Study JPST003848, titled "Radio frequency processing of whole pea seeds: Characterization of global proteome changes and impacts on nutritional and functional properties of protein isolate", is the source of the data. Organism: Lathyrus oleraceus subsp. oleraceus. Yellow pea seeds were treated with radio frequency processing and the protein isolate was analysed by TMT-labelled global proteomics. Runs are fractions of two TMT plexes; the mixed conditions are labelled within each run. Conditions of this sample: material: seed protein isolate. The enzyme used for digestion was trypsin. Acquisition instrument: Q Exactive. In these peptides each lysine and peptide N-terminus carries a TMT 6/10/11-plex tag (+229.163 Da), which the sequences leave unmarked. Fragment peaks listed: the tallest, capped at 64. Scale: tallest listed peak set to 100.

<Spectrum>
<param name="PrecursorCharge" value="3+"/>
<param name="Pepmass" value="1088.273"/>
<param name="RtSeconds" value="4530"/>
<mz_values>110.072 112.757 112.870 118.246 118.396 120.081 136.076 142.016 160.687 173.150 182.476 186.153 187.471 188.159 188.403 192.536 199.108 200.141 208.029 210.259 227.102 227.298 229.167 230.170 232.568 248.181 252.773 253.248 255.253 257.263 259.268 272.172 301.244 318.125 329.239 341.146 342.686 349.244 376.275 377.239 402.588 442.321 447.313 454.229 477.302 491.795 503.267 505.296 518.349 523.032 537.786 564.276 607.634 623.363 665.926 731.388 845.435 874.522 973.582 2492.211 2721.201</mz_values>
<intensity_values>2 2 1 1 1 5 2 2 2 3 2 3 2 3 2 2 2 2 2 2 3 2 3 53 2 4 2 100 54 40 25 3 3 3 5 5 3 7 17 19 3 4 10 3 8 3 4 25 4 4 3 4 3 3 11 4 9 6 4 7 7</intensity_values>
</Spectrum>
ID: FQPENLQQNQTIFDKVNELAAK (0.90)
PTMs: only the fixed ones; Monoisotopic mass: 3261.7966 Da; Intensity explained: 36%; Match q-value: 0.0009; Taxon: Pisum sativum; Residues whose order the peaks leave open: P3-E4, L6-D14, N17-L19
Interpreted peaks:
120.081  Imm-F
230.170  cleaved tag
341.146  int. PEN
349.244  a1
376.275  y1
377.239  b1
447.313  y2
454.229  int. PENL
477.302  a2
505.296  b2
518.349  y3
665.926  y8²⁺
731.388  b4
845.435  b5
874.522  y6
973.582  y7